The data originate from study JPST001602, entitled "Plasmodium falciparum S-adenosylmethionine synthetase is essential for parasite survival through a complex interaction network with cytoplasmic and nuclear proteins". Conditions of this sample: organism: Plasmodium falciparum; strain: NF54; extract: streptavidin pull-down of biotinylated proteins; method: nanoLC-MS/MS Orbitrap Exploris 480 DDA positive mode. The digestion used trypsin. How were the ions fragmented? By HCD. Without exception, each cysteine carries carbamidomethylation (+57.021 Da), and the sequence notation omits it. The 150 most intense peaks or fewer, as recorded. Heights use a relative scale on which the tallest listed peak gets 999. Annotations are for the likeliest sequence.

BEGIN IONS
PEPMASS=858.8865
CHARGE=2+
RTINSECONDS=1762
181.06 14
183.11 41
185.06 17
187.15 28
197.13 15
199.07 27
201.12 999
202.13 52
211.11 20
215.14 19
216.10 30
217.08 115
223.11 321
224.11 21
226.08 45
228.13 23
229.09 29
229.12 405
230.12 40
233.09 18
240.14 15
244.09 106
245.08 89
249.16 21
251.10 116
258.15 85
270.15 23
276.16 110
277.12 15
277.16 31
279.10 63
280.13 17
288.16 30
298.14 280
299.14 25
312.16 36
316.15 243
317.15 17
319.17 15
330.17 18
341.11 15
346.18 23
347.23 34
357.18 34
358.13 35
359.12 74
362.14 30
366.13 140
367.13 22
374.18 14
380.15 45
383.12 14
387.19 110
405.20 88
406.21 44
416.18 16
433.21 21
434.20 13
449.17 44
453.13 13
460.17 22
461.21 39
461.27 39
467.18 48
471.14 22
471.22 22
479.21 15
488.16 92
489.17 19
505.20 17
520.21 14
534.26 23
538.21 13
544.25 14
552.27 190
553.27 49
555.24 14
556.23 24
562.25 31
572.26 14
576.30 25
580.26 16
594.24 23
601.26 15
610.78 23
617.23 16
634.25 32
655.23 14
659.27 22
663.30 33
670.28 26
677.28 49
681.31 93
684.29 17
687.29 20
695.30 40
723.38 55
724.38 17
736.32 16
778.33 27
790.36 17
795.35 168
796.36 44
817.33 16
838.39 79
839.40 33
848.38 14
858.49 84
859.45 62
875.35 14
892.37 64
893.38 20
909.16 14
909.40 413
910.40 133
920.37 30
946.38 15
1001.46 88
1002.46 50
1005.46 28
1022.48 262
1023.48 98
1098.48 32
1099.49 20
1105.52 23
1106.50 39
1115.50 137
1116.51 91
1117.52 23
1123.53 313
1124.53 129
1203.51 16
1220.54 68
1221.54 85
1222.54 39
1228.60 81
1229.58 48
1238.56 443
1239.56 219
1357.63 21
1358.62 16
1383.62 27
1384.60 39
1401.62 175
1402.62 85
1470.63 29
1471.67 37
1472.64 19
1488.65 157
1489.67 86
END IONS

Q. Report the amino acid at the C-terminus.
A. The residue is lysine (K).

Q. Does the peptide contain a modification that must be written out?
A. None.

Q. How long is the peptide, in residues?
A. It has 14 residues.

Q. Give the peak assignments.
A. y2 = 276.16, y3 = 405.20, y4 = 552.27, y5 = 681.31, y6 = 795.35, y7 = 909.40, y8 = 1022.48, y9 = 1123.53, y10 = 1238.56, y11 = 1401.62, y12 = 1488.65, b2 = 229.12, b3 = 316.15, b4 = 479.21, b5 = 594.24, y2-H2O = 258.15, y3-H2O = 387.19, y4-H2O = 534.26, y5-H2O = 663.30, y6-NH3 = 778.33, y7-NH3 = 892.37, y8-NH3 = 1005.46, y9-H2O = 1105.52, y9-NH3 = 1106.50, y10-H2O = 1220.54, y10-NH3 = 1221.54, y10-H2O²⁺ = 610.78, y11-H2O = 1383.62, y11-NH3 = 1384.60, y12-H2O = 1470.63, y12-NH3²⁺ = 736.32, b2-H2O = 211.11, b3-H2O = 298.14, b4-H2O = 461.21, b6-H2O = 677.28, b7-H2O = 790.36, a2 = 201.12, a3 = 288.16, int TL-CO = 187.15, int TL-H2O = 197.13, int DT-H2O = 199.07, int TL = 215.14, int NE-CO = 216.10, int DT = 217.08, int SY-CO = 223.11, int NE-H2O = 226.08, int LN = 228.13, int NN = 229.09, int SY-H2O = 233.09, int NE = 244.09, int SY = 251.10, int YD = 279.10, int DTL-H2O = 312.16, int DTL = 330.17, int YDT-H2O = 362.14, int SYD = 366.13, int YDT = 380.15, int SYDT = 467.18, int LNNE = 471.22, int NNEF = 505.20, a2 iso1 = 202.13, int SY-CO iso1 = 224.11, y2 iso1 = 277.16, b3-H2O iso1 = 299.14, b3 iso1 = 317.15, int SYD iso1 = 367.13, y4 iso1 = 553.27, y6 iso1 = 796.36, y7-NH3 iso1 = 893.38, y7 iso1 = 910.40, y8 iso1 = 1023.48, y9 iso1 = 1124.53, y10-NH3 iso1 = 1222.54, y10 iso1 = 1239.56, y11 iso1 = 1402.62

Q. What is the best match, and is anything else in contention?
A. {"DLSYDTLNNEFEEK": "99%"}
Another precursor seems to contribute: DENELNYDFDNSLK, charge 2, m/z 858.38; its peaks: b2 = 245.08, y3 = 347.23, b3 = 359.12, y4 = 461.27, b4 = 488.16, y5 = 576.30, y7 = 838.39, y8 = 1001.46, y9 = 1115.50, y10 = 1228.60, y11 = 1357.63, y12 = 1471.67